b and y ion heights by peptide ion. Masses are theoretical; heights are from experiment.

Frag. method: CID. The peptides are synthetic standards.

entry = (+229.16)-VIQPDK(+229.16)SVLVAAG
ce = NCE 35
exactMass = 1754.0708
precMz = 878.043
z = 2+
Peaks
- 442.323[7] b2
- 544.829[2] y9++
- 570.381[16] b3
- 593.356[1] y10++
- 613.879[9] b7++
- 657.385[3] y11++
- 663.413[31] b8++
- 667.434[1] b4
- 713.927[1] y12++
- 719.955[73] b9++
- 769.490[94] b10++
- 782.461[17] b5
- 805.008[100] b11++
- 840.527[66] b12++
- 973.624[12] y8
- 1185.704[11] y10
- 1313.763[2] y11
- 1325.819[1] b8
$$$$

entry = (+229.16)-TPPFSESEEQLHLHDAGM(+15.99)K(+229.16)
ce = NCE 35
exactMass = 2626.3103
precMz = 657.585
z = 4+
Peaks
- 262.159[4] y2++
- 290.670[2] y3++
- 326.189[4] y4++
- 331.218[29] b1
- 376.276[39] y1
- 385.204[8] y8+++
- 422.899[4] y9+++
- 428.271[8] b2
- 452.231[18] y6++
- 465.585[6] y10+++
- 508.773[27] y7++
- 523.311[16] y2
- 525.323[6] b3
- 551.614[8] y12+++
- 577.303[73] y8++
- 580.333[84] y3
- 621.314[47] b14+++
- 623.638[27] y14+++
- 633.845[71] y9++
- 651.370[14] y4
- 659.657[8] b15+++
- 672.392[71] b4
- 683.336[63] b16+++
- 697.874[33] y10++
- 701.672[8] y16+++
- 702.343[41] b17+++
- 734.023[4] y17+++
- 751.355[25] b18+++
- 759.424[35] b5
- 762.396[73] y11++
- 766.397[45] y5
- 806.396[24] b12++
- 826.917[51] y12++
- 862.938[31] b13++
- 870.433[100] y13++
- 888.466[49] b6
- 903.456[20] y6
- 931.468[25] b14++
- 934.954[20] y14++
- 975.498[14] b7
- 978.470[27] y15++
- 988.981[14] b15++
- 1016.540[2] y7
- 1024.500[4] b16++
- 1052.004[8] y16++
- 1053.010[2] b17++
- 1104.541[12] b8
- 1233.584[4] b9
- 1474.726[2] b11
$$$$

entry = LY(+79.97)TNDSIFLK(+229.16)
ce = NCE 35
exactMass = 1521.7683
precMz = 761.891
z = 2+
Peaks
- 357.121[15] b2
- 376.276[57] y1
- 458.169[7] b3
- 476.289[1] y6++
- 489.360[43] y2
- 572.212[6] b4
- 583.835[2] y8++
- 636.428[100] y3
- 687.239[17] b5
- 705.349[3] y9++
- 749.512[16] y4
- 774.271[4] b6
- 836.544[21] y5
- 887.355[21] b7
- 951.571[8] y6
- 1034.423[11] b8
- 1065.614[8] y7
- 1147.507[20] b9
- 1166.662[17] y8
$$$$

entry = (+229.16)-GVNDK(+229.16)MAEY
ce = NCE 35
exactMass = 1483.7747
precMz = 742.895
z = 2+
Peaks
- 287.192[3] b1
- 386.260[4] b2
- 486.798[10] b5++
- 500.303[5] b3
- 552.318[22] b6++
- 587.836[27] b7++
- 615.330[60] b4
- 652.358[100] b8++
- 870.459[57] y5
- 985.486[4] y6
- 1099.529[9] y7
- 1174.665[1] b7
- 1198.598[2] y8
$$$$

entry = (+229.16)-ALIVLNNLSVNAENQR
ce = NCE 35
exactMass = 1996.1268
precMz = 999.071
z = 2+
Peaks
- 301.207[9] b1
- 414.291[28] b2
- 417.220[6] y3
- 527.375[42] b3
- 546.263[4] y4
- 572.789[1] y10++
- 617.300[22] y5
- 626.444[38] b4
- 686.352[2] y12++
- 731.343[18] y6
- 735.887[1] y13++
- 739.528[24] b5
- 792.429[1] y14++
- 830.411[8] y7
- 848.971[2] y15++
- 853.571[11] b6
- 917.444[27] y8
- 967.614[100] b7
- 1030.528[9] y9
- 1080.698[18] b8
- 1144.571[12] y10
- 1167.730[8] b9
- 1258.613[27] y11
- 1266.798[7] b10
- 1371.698[29] y12
- 1380.841[5] b11
- 1451.878[4] b12
- 1470.766[30] y13
- 1580.921[5] b13
- 1583.850[10] y14
- 1694.964[1] b14
- 1696.934[8] y15
- 1823.022[5] b15
$$$$

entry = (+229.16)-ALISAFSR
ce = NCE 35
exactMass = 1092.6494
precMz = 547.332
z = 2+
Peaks
- 175.119[30] y1
- 262.151[5] y2
- 301.207[49] b1
- 397.232[1] y7++
- 409.219[7] y3
- 414.291[76] b2
- 480.257[19] y4
- 527.375[67] b3
- 567.289[49] y5
- 614.407[47] b4
- 680.373[45] y6
- 685.445[100] b5
- 793.457[60] y7
- 832.513[75] b6
- 919.545[53] b7
$$$$

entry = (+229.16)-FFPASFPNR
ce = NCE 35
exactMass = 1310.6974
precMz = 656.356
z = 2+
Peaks
- 377.239[54] b1
- 386.215[9] y3
- 524.307[55] b2
- 533.283[6] y4
- 620.315[7] y5
- 621.360[4] b3
- 691.352[6] y6
- 692.397[13] b4
- 779.429[22] b5
- 788.405[100] y7
- 926.497[32] b6
- 935.473[50] y8
- 1137.593[12] b8
$$$$

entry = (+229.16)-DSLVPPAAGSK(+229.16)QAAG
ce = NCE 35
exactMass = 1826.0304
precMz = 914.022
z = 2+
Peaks
- 345.197[5] b1
- 432.229[8] b2
- 543.809[2] y10++
- 545.313[30] b3
- 592.335[8] y11++
- 644.382[63] b4
- 741.434[3] b5
- 790.462[2] y6
- 805.469[4] b12++
- 838.487[2] b6
- 840.988[6] b13++
- 847.484[4] y7
- 876.506[8] b14++
- 918.521[1] y8
- 980.561[1] b8
- 989.558[3] y9
- 1037.583[3] b9
- 1086.610[5] y10
- 1183.663[100] y11
- 1282.732[5] y12
- 1482.848[3] y14
$$$$